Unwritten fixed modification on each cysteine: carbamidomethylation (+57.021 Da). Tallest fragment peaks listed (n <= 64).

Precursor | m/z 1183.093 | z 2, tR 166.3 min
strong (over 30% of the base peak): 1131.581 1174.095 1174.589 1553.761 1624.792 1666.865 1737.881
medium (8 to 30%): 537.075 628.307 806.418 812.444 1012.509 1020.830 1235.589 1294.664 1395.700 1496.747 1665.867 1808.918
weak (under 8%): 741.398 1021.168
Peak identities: 806.418: y(6)+, 1131.581: y(9)+, 1294.664: y(10)+, 1395.700: y(11)+, 1496.747: y(12)+, 1553.761: y(13)+, 1624.792: y(14)+, 1737.881: y(15)+, 1808.918: y(16)+, 1012.509: y(19)++, 628.307: b(7)+, 741.398: b(8)+, 812.444: b(9)+, 1174.095: precursor-H2O++, 1174.589: precursor-NH3++
ID: MPLGSAALAGTTYPIDRELTCK [good]
Mods: only the fixed ones; Formula: C102H169N27O33S2; Monoisotopic mass: 2364.1818 Da; Share of listed intensity explained: 81%; Backbone bonds with an ion: 10 of 21; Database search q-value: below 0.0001; Residues whose order the peaks leave open: M1-L3, G4-A6, P14-D16, R17-K22

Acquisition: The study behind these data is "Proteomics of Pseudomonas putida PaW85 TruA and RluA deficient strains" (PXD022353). Species of origin: Pseudomonas putida KT2440. Digest: trypsin. Spectra were acquired on LTQ Orbitrap XL.